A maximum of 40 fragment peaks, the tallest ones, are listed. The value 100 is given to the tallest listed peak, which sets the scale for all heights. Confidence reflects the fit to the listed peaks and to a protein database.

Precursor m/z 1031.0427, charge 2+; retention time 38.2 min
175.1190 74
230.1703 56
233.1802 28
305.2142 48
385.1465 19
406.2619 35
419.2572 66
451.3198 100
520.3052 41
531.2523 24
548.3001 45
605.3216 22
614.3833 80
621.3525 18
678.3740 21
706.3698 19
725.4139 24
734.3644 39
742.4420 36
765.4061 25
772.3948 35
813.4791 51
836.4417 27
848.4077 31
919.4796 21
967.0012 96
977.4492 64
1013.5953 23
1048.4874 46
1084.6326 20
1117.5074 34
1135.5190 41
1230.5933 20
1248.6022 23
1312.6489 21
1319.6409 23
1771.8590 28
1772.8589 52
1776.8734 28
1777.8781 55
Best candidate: (tmtpro)-NEGENEASLAQYK(tmtpro) (confident, 99%)
Chemical formula: C76[13C]14H143N19[15N]4O31 | Theoretical neutral mass: 2060.0671 Da | Backbone bonds with an ion: 12 of 12 | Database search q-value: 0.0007 | From protein: Mitochondrial ribosomal protein S35 (Predicted) (Mrps35, A6IN39) | Protein's organism: Rattus norvegicus | Order taken from the database: none
Labelled peaks: 451.3198 y(1); 614.3833 y(2); 419.2572 b(1); 977.4492 b(6); 813.4791 y(4); 305.2142 intact tag; 1048.4874 b(7); 548.3001 b(2); 1135.5190 b(8); 520.3052 a(2); 734.3644 b(4); 742.4420 y(3); 1117.5074 b(8)-H2O; 848.4077 b(5); 725.4139 y(3)-NH3; 1248.6022 b(9); 1013.5953 y(6); 1319.6409 b(10); 605.3216 b(3); 1230.5933 b(9)-H2O; 1084.6326 y(7); 706.3698 a(4)

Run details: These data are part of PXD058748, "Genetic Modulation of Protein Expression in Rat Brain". The sample derives from Rattus norvegicus. Conditions of this sample: material: whole brain. The peptides result from digestion with trypsin. Tandem mass spectra were obtained on Orbitrap Fusion by means of HCD fragmentation.